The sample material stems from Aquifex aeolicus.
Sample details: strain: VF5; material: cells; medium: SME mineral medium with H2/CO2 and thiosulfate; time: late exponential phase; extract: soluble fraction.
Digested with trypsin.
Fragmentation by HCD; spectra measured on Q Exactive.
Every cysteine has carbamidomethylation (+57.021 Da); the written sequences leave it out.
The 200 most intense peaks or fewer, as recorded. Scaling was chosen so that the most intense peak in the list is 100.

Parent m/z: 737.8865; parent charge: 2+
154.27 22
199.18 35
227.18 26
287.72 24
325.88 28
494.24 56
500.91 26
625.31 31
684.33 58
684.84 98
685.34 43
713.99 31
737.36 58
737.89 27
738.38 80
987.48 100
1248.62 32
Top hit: LIFNPQGDREASK (60%)
Interpreted peaks: 987.48 is y9 | 494.24 is y9 2+ | 1248.62 is y11 | 227.18 is b2 | 199.18 is a2 | 737.89 is parent 2+